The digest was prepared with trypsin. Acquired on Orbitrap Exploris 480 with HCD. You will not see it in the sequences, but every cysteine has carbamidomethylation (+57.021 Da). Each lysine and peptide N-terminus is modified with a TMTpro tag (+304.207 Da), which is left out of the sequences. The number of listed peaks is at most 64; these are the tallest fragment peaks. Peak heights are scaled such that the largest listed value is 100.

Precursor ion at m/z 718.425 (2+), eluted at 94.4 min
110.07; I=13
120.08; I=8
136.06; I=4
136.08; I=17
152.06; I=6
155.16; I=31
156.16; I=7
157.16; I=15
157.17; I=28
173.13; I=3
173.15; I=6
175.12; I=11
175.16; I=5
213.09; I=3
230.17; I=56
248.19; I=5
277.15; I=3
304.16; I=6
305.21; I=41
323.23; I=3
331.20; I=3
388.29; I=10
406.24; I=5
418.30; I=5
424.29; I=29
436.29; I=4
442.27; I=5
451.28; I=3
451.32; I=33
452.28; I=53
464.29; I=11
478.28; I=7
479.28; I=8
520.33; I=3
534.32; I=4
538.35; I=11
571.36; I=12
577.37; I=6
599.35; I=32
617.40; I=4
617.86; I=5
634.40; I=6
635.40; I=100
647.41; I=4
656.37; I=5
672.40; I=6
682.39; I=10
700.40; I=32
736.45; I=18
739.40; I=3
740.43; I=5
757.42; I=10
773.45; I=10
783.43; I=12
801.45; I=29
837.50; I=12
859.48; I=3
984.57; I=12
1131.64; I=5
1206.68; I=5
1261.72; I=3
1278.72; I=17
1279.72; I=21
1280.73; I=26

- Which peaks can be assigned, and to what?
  {"y_3": 635.40, "b_1": 452.28, "cleaved tag": 305.21, "y_1": 451.32, "b_3": 700.40, "b_2": 599.35, "b_4": 801.45, "a_1": 424.29, "y_4": 736.45, "y_6": 984.57, "a_2": 571.36, "b_4-H2O": 783.43, "y_5": 837.50, "y_2": 538.35, "a_4": 773.45, "b_3-H2O": 682.39, "F immonium": 120.08, "a_3": 672.40, "y_3-H2O": 617.40}

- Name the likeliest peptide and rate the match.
  FFTTPSK [secure]